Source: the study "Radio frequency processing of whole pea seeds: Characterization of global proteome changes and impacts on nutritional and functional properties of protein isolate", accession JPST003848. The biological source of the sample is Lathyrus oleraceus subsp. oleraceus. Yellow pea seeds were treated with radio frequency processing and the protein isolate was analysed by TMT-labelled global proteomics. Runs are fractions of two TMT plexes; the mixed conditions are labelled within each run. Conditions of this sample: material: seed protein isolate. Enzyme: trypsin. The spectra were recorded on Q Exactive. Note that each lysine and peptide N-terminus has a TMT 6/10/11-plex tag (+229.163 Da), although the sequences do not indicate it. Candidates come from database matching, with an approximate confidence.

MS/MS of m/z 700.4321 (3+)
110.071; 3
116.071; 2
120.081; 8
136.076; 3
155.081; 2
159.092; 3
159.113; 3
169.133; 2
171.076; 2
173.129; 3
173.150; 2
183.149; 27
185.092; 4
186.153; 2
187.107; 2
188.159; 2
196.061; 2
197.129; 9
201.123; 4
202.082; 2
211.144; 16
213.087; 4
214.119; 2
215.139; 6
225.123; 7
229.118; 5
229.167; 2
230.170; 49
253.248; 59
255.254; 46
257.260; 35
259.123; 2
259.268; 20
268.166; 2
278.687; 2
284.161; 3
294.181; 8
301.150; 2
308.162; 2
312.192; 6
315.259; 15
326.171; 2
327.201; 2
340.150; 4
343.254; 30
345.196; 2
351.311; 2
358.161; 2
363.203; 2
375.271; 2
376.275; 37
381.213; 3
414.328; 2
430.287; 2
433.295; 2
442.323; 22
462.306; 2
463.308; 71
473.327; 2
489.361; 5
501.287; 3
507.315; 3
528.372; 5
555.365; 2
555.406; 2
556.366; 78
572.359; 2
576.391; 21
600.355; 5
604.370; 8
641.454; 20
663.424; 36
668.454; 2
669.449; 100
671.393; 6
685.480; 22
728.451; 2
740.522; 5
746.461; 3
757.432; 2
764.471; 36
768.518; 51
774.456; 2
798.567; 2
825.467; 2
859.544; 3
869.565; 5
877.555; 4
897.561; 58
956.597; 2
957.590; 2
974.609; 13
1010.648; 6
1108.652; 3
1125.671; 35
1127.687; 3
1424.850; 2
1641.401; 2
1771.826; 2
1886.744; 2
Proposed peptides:
- IVNLVEIDPLTSLSK	firm, 99%
Share of listed intensity explained: 72%; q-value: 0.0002; Species: Pisum sativum; Neutral mass: 2098.274 Da; Stretches of unproven order: none
Marked peaks: 669.449 = b4; 556.366 = b3; 463.308 = y2; 897.561 = b6; 768.518 = b5; 230.170 = cleaved tag; 376.275 = y1; 663.424 = y4; 764.471 = y5; 1125.671 = b8; 343.254 = b1; 183.149 = PL-CO internal; 442.323 = b2; 576.391 = y3; 641.454 = a4; 211.144 = PL internal; 315.259 = a1; 974.609 = y7; 197.129 = LT-H2O internal; 294.181 = PLT-H2O internal; 312.192 = PLT internal; 1010.648 = b7; 215.139 = LT internal; 869.565 = a6; 528.372 = a3; 740.522 = a5; 229.118 = VE internal; 185.092 = DP-CO internal; 877.555 = y6; 201.123 = SL internal; 213.087 = DP internal; 340.150 = EID-H2O internal; 859.544 = y6-H2O; 173.129 = SL-CO internal; 1108.652 = b8-NH3; 746.461 = y5-H2O; 214.119 = VN internal; 326.171 = IDP internal; 327.201 = VNL internal; 358.161 = EID internal; 957.590 = y7-NH3; 956.597 = y7-H2O; 414.328 = a2